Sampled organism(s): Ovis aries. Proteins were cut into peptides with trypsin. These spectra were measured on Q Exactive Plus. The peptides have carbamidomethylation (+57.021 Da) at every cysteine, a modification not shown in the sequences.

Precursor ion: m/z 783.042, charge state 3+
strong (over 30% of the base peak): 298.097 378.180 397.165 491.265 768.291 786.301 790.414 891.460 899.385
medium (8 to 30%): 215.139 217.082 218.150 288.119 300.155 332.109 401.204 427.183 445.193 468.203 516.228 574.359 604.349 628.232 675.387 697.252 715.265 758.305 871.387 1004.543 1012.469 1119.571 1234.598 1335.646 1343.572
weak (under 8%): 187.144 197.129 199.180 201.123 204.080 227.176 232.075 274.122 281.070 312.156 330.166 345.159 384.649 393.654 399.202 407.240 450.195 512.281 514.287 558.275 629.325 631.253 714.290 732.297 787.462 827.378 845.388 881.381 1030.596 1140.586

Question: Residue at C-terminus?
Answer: Lysine [K].

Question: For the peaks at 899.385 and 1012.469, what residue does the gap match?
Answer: Gap 113.084: leucine or isoleucine (L/I), residue mass 113.084.

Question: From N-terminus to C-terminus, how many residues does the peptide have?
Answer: 21 residues long.

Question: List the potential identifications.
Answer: CHVACSALLTDDLTDAIICAK (99%)

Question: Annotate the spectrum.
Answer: 899.39 b8+, 786.30 b7+, 378.18 y3+, 491.27 y4+, 891.46 y8+, 768.29 b7-H2O+, 790.41 y7+, 397.17 b3+, 298.10 b2+, 332.11 TDD internal, 675.39 y6+, 1012.47 b9+, 604.35 y5+, 1335.65 y12+, 468.20 b4+, 1234.60 y11+, 445.19 LTDD internal, 715.27 b6+, 628.23 b5+, 871.39 a8+, 1119.57 y10+, 1004.54 y9+, 401.20 LTDA internal, 218.15 y2+, 1343.57 b12+, 288.12 TDA internal, 217.08 TD internal, 215.14 LT internal, 697.25 b6-H2O+, 300.16 DAI internal, 758.31 a7+, 274.12 IC internal, 201.12 y2-NH3+, 384.65 b7-H2O++, 330.17 LTD internal, 199.18 LL-CO internal, 232.08 AC internal, 312.16 LTD-H2O internal, 450.20 b8++, 881.38 b8-H2O+, 227.18 LL internal, 187.14 LT-CO internal, 204.08 AC-CO internal, 393.65 b7++, 197.13 LT-H2O internal, 345.16 ICA internal

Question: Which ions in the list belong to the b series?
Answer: b2, b3, b4, b5, b6, b7, b8, b9 and b12.